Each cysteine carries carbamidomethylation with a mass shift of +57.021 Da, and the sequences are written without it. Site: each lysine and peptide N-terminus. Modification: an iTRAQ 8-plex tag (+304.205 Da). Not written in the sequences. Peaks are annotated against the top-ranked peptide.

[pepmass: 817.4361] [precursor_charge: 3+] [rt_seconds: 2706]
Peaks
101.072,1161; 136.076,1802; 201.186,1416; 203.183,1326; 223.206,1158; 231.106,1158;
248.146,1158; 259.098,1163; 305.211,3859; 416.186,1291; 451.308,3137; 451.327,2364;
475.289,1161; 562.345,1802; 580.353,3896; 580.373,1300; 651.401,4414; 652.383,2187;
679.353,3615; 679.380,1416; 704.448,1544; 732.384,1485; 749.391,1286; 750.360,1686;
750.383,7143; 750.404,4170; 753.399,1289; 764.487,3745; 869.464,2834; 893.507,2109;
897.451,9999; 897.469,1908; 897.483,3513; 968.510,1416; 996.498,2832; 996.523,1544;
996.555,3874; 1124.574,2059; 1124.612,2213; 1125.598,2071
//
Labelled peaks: 451.327 (y1 +K), 580.353 (y2 +E), 651.401 (y3 +A), 764.487 (y4 +I), 893.507 (y5 +E), 679.353 (b4), 750.404 (b5 +A), 897.469 (b6 +F), 996.523 (b7 +V), 1124.574 (b8 +Q), 562.345 (y2-H2O), 475.289 (b2-H2O), 732.384 (b5-H2O), 869.464 (a6), 101.072 (immonium Q), 305.211 (cleaved tag)
Interpretation: STGEAFVQFASQEIAEK (secure, 99%)
Mods: only the fixed ones; Precursor mass error: -3.5 ppm; Precursor neutral mass: 2449.286 Da; Order not shown by the fragments: S1-E4, F9-Q12

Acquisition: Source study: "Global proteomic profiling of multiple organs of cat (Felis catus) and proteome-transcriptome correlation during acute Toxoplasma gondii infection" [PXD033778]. The analysed material came from Felis catus. Sample details: time: 7 days post-infection. Digest: trypsin. MS instrument: TripleTOF 5600.